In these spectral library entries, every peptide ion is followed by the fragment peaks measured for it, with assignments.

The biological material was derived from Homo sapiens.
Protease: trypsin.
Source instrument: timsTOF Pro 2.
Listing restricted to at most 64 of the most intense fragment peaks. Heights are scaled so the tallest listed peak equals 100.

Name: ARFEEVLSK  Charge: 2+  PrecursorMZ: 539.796
  [234.146,3.40] = y(2)
  [347.229,2.02] = y(3)
  [439.218,1.06]
  [446.294,1.48] = y(4)
  [504.253,6.31] = b(4)
  [530.797,2.20] = p-18^2
  [531.297,3.51]
  [575.325,1.29]
  [595.341,1.35]
  [605.304,4.64] = a(5)
  [616.264,2.26] = b(5)-17
  [633.296,26.64] = b(5)
  [661.347,1.42]
  [704.369,12.43] = y(6)
  [707.353,1.06]
  [714.377,1.09]
  [717.352,1.02]
  [731.383,2.10]
  [732.364,37.08] = b(6)
  [801.379,1.37]
  [802.455,1.41]
  [817.455,18.98] = a(7)
  [829.459,1.83]
  [833.421,2.14]
  [845.446,31.05] = b(7)
  [851.443,1.66] = y(7)
  [852.448,4.06]
  [866.372,1.26]
  [902.474,1.44]
  [904.487,7.01] = a(8)
  [914.470,3.51] = b(8)-18
  [932.476,15.41] = b(8)
  [949.517,2.04]
  [950.496,4.32]
  [963.518,1.39]
  [975.464,1.04]
  [1043.524,2.22]
  [1078.584,100.00] = p
Match probability: 0.99